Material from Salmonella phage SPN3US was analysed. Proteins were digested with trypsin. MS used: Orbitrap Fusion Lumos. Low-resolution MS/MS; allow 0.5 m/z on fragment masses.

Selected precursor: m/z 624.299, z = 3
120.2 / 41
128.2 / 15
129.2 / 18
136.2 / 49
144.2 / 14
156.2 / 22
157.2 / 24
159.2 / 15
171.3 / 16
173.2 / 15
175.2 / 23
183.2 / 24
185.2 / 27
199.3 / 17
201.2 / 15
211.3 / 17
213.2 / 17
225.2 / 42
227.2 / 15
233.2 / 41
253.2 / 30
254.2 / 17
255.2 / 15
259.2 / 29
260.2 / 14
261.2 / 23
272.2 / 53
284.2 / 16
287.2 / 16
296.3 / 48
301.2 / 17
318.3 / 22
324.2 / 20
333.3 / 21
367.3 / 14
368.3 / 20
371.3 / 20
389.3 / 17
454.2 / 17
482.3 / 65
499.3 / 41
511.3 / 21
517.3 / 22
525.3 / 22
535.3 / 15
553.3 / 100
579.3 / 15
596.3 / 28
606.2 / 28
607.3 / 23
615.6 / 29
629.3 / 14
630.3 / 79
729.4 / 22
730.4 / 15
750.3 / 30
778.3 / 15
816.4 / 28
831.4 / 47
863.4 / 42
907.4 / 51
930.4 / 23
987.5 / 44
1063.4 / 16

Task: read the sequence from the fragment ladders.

Since the precursor at m/z 624.299 has charge 3+, its neutral mass is 1869.875 Da.

y ladder, starting at 19.018 for water plus a proton, read from the C-terminus:
y1 175.2: +156.2 = R
y2 272.2: +97.0 = P
y3 371.3: +99.1 = V
y4 499.3: +128.0 = K/Q
y5 630.3: +131.0 = M
y6 729.4: +99.1 = V
y7 816.4: +87.0 = S
y8 930.4: +114.0 = N
Difference between MH+ and the last y ion: 940.5 = a gap (residues unknown)

The b series goes from the N-terminus, and its starting value is a proton (1.007):
b? 156.2: +155.2 = a gap (residues unknown)
b? 287.2: +131.0 = M
b? 517.3: +230.1 = a gap consistent with D + D, or E + T, or M + V
b? 778.3: +261.0 = a gap consistent with C(+57.02) + T, or F + N, or M(+15.99) + N

The complement of y 930.4 lies 163.2 from b 778.3: Y

Putting the steps together: [155.2]M[230.1][261.0]YNSVM(K/Q)VPR. This is not a full sequence.

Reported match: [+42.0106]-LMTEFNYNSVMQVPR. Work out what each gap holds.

[+42.0106]-L weighs 155.095, for the gap of 155.2.
TE weighs 230.090, for the gap of 230.1.
FN weighs 261.111, for the gap of 261.0.
Peptide mass: 1869.875 Da (calculated).

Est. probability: 90%
What each peak is:
120.2 → imm F
136.2 → imm Y
156.2 → b1
175.2 → y1
259.2 → a2 or b4²⁺
272.2 → y2
287.2 → b2
371.3 → y3
482.3 → y4-NH3
499.3 → y4
517.3 → b4
630.3 → y5
729.4 → y6
750.3 → a6
778.3 → b6
816.4 → y7
930.4 → y8